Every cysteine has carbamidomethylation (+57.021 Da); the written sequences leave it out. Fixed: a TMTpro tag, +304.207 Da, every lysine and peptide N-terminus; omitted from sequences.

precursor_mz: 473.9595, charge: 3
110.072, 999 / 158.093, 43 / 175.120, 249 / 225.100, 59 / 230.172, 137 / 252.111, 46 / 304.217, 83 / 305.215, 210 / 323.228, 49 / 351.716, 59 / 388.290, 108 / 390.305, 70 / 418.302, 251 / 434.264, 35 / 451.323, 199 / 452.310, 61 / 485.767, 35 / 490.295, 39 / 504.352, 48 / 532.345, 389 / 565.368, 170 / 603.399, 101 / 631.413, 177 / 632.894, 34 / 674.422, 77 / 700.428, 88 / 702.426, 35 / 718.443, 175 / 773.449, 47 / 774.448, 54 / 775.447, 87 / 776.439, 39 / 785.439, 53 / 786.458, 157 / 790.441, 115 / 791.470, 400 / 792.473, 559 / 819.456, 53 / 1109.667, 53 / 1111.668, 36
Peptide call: LNVSHNK
Confidence: 99%
Modifications: only the fixed ones; Calculated mass: 1418.8491 Da; Mass error: +5.3 ppm; Share of listed intensity explained: 52%; Source protein: Leucine-rich repeat-containing protein 40 (Lrrc40, Q9CRC8); Position in protein: 133-139; Neutral mass: 1418.857 Da; Order not fixed by the main ion series: none
Ion assignments:
y1	451.32
y2	565.37
y3	702.43
y3++	351.72
b1	418.30
b2	532.35
b3	631.41
b4	718.44
b4-H2O	700.43
a1	390.31
a2	504.35
int SH	225.10
int HN	252.11
H immonium	110.07
tag ion	305.22

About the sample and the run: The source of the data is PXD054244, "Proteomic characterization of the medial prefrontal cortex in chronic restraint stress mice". Biological source: Mus musculus. Recorded for this sample: material: medial prefrontal cortex. Peptides were produced with trypsin as the protease. Measured on Orbitrap Fusion Lumos.